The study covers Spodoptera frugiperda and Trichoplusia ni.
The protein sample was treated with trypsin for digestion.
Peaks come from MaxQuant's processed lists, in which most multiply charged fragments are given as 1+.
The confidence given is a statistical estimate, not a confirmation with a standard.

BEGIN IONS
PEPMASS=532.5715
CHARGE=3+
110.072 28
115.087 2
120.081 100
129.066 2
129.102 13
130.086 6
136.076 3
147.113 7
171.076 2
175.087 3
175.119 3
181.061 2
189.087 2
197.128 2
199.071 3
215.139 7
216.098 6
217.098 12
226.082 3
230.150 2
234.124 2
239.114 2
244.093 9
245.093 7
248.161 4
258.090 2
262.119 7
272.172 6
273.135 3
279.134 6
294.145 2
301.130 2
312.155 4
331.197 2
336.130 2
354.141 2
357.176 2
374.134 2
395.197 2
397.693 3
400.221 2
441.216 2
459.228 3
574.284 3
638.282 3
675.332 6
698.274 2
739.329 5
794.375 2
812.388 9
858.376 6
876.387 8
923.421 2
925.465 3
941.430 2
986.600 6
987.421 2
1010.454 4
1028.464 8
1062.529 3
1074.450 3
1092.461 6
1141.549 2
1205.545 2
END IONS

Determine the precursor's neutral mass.
First m/z − 1.00728, then × 3: 1594.693 Da.

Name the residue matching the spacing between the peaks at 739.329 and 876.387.
Peak-to-peak difference 137.058; matches histidine (H), residue mass 137.059.

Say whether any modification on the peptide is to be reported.
Yes, the peptide carries oxidation on M11.

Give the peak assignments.
147.113,y1 +K
248.161,y2 +T
395.197,y3 +M[Oxidation]
638.282,y5 +NE
739.329,y6 +T
876.387,y7 +H
1092.461,y9 +SE
1205.545,y10 +I
262.119,b2 +FN
129.102,y1-H2O
130.086,y1-NH3
230.150,y2-H2O
331.197,y3-CH4SO
574.284,y5-CH4SO
675.332,y6-CH4SO
812.388,y7-CH4SO
858.376,y7-H2O
941.430,y8-CH4SO
987.421,y8-H2O
1028.464,y9-CH4SO
1074.450,y9-H2O
1141.549,y10-CH4SO
245.093,b2-NH3
374.134,b3-NH3
234.124,a2
216.098,internal-TN
226.082,internal-NE-H2O
239.114,internal-HT
244.093,internal-NE
336.130,internal-SEH-H2O
354.141,internal-SEH
357.176,internal-NEI
110.072,Imm-H
120.081,Imm-F

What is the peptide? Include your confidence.
FNEISEHTNEM[Oxidation]TK
Assignment confidence: 99%
Runners-up: none

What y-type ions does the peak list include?
y1, y2, y3, y5, y6, y7, y9 and y10.

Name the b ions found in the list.
b2.